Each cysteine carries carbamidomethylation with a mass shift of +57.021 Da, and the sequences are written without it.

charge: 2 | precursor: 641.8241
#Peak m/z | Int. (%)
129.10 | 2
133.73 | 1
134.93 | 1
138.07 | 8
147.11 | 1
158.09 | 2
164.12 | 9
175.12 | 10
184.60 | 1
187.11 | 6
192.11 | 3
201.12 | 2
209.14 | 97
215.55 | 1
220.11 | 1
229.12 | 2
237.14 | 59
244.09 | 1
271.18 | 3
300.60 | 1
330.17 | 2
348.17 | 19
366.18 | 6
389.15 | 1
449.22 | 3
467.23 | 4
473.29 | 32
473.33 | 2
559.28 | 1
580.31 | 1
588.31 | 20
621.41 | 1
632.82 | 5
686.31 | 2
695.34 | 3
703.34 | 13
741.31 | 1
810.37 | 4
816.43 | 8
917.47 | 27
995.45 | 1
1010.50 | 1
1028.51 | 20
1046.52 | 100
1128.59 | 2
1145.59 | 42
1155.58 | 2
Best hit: HVETLDDGQLR
Match confidence: almost certain, 99%
Modified residues: none
Precursor mass error: +1.8 ppm
Bonds covered: 9 of 10
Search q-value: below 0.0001
Measured neutral mass: 1281.634 Da
Order not shown by the fragments: G8-Q9
Peak assignments: y(9) (1046.52), a(2) (209.14), b(2) (237.14), y(10) (1145.59), y(4) (473.29), y(8) (917.47), y(5) (588.31), y(9)-H2O (1028.51), y(6) (703.34), y(1) (175.12), y(7) (816.43), b(3) (366.18), p-H2O++ (632.82), b(7) (810.37), b(4) (467.23), b(6) (695.34), y(2)-NH3 (271.18), b(4)-H2O (449.22), int(VE-CO) (201.12), int(VE) (229.12), y(6)-NH3 (686.31), int(VET) (330.17), y(1)-NH3 (158.09), b(9) (995.45), b(5) (580.31)

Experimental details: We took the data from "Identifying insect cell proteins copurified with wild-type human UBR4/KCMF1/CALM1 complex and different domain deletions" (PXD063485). The sample under study is from Trichoplusia ni. Conditions of this sample: strain: High Five cells; material: purified recombinant human UBR4/KCMF1/CALM1 complex with copurified insect proteins; extract: HisTrap affinity and size-exclusion purification. Proteins were digested with trypsin. How were the spectra acquired? On Orbitrap Exploris 480, using HCD.